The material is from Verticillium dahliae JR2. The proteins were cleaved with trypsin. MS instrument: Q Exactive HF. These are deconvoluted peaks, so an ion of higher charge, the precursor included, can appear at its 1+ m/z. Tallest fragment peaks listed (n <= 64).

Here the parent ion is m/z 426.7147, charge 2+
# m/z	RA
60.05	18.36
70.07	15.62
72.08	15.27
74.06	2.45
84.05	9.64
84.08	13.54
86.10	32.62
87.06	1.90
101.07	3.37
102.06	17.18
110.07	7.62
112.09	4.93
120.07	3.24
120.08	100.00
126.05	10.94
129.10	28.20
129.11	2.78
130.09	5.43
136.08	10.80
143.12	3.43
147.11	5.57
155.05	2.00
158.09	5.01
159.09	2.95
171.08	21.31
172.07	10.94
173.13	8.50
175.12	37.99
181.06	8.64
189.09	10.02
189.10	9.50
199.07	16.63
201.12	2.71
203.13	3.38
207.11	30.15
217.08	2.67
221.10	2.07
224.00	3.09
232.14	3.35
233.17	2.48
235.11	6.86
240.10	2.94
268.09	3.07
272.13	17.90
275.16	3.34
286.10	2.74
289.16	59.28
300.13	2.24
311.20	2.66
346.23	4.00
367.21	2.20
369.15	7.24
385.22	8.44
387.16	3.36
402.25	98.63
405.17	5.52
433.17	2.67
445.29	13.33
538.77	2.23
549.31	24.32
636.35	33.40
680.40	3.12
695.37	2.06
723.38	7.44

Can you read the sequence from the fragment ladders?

The precursor, m/z 426.7147 with charge state 2+, has neutral mass 851.415 Da.

y-ion ladder, read starting at the C-terminus, from H2O plus a proton (19.018):
y1 175.12: +156.10 = R
y2 289.16: +114.04 = N
y3 402.25: +113.09 = L/I
y4 549.31: +147.06 = F
y5 636.35: +87.04 = S
y6 723.38: +87.03 = S
Mass difference, last y ion to MH+: 129.04 = E

The peptide in the match is ESSFLNR, at 851.414 Da by calculation. Caveat: nothing in these steps tells L from I.

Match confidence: very high
Peak labels: 175.12 is y1; 289.16 is y2; 402.25 is y3; 549.31 is y4; 275.16 is y4^2; 636.35 is y5; 723.38 is y6; 217.08 is b2; 158.09 is y1-NH3; 272.13 is y2-NH3; 385.22 is y3-NH3; 199.07 is b2-H2O; 286.10 is b3-H2O; 433.17 is b4-H2O; 102.06 is a1; 189.09 is a2; 207.11 is SF-CO internal; 235.11 is SF internal; 60.05 is immonium S; 84.05 is immonium E-H2O; 86.10 is immonium L/I; 87.06 is immonium N; 112.09 is immonium R-NH3; 120.08 is immonium F; 129.11 is immonium R